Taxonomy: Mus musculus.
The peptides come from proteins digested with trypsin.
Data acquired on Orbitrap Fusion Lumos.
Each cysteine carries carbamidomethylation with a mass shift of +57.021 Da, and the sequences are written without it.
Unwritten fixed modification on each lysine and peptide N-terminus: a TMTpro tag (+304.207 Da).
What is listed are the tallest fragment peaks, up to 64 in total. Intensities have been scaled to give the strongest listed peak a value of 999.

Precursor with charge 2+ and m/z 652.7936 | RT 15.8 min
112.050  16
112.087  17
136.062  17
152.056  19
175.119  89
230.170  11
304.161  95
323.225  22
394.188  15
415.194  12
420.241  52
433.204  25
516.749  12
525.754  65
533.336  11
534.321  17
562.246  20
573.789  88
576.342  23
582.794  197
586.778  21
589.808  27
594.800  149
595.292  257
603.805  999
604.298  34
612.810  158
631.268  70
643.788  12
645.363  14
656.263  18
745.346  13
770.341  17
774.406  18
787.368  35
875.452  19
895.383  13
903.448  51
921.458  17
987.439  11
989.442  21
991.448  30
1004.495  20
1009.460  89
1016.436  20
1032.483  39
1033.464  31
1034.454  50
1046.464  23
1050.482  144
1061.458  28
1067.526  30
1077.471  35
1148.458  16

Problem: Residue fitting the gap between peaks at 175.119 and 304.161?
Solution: Here the gap is 129.042, a match for glutamate (E) with its residue mass of 129.043.

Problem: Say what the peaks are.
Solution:
175.119 → y1 +R
304.161 → y2 +E
433.204 → y3 +E
562.246 → y4 +E
420.241 → b1 +D
576.342 → b2 +R
415.194 → y3-H2O
631.268 → y5-H3PO4
787.368 → y6-H3PO4
394.188 → y6-H3PO4²⁺
645.363 → b3-H3PO4
774.406 → b4-H3PO4
903.448 → b5-H3PO4
1032.483 → b6-H3PO4
516.749 → b6-H3PO4²⁺
603.805 → p-H3PO4²⁺
643.788 → p-H2O²⁺
112.087 → Imm-R-NH3

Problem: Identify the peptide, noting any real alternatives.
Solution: DRS(ph)EEER [confident]

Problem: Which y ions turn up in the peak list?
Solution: y1, y2, y3 and y4.

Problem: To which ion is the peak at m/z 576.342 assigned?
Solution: Identity of m/z 576.342: b2 - the first 2 residues (DR), charge 1+.

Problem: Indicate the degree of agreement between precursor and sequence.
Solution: Taking 652.7938 as the calculated m/z, the error equals -0.3 ppm.